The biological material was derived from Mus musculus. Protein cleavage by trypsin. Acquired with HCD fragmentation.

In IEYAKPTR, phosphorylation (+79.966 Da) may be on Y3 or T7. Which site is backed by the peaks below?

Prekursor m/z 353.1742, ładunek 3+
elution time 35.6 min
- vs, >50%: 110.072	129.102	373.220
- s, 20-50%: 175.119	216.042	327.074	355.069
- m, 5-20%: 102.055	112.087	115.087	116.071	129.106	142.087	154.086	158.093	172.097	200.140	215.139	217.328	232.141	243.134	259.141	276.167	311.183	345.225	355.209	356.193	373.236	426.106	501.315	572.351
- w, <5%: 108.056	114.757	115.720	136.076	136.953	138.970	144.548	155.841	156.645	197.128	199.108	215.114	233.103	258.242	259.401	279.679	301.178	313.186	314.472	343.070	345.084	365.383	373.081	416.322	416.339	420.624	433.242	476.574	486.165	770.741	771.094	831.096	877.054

The site of modification is Y3; the peptide is IEY[+79.9663]AKPTR. On the basis of y2 at 276.167, y3 at 373.220 and y5 at 572.351, the site that fits is Y3, not T7.

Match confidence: 99%
Fragment matches:
mz,ion
102.06,imm(E)
112.09,imm(R-17)
136.08,imm(Y)
158.09,y1-17
175.12,y1
215.14,a2
216.04,imm(Y(ph))
243.13,b2
259.14,y2-17
276.17,y2
355.21,y3-18
356.19,y3-17
373.22,y3
486.17,b3
501.32,y4
572.35,y5